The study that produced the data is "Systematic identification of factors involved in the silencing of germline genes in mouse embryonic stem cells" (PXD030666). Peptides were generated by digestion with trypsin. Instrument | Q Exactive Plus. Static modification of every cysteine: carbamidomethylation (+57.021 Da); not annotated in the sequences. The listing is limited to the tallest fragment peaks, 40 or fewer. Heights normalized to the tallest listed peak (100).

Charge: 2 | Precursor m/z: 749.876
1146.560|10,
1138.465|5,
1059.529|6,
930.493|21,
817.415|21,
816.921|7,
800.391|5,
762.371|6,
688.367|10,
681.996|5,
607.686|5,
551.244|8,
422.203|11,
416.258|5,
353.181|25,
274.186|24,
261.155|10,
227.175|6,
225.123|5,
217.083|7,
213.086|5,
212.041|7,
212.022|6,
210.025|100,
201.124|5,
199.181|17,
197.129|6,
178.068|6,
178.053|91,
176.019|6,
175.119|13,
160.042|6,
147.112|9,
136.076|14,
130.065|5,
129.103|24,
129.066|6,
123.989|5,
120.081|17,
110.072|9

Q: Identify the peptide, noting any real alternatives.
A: (-17.03)-QLQSEIENSAQLR 0.99

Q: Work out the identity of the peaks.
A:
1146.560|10 [y10],
1138.465|5 [n/a],
1059.529|6 [y9],
930.493|21 [y8],
817.415|21 [y7],
816.921|7 [n/a],
800.391|5 [y7-17],
762.371|6 [n/a],
688.367|10 [y6],
681.996|5 [n/a],
607.686|5 [n/a],
551.244|8 [b5-18],
422.203|11 [b4-18],
416.258|5 [y3],
353.181|25 [b3],
274.186|24 [n/a],
261.155|10 [n/a],
227.175|6 [n/a],
225.123|5 [b2],
217.083|7 [n/a],
213.086|5 [n/a],
212.041|7 [n/a],
212.022|6 [n/a],
210.025|100 [n/a],
201.124|5 [n/a],
199.181|17 [n/a],
197.129|6 [a2],
178.068|6 [n/a],
178.053|91 [n/a],
176.019|6 [n/a],
175.119|13 [y1],
160.042|6 [n/a],
147.112|9 [n/a],
136.076|14 [n/a],
130.065|5 [n/a],
129.103|24 [n/a],
129.066|6 [n/a],
123.989|5 [n/a],
120.081|17 [n/a],
110.072|9 [n/a]

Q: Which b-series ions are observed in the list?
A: b2 and b3.

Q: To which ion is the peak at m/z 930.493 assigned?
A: The peak at m/z 930.493 comes from y8, that is, the last 8 residues (IENSAQLR), charge 1+.

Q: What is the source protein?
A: Centriole and centriolar satellite protein OFD1 (Ofd1, Q80Z25), residues 510 to 522.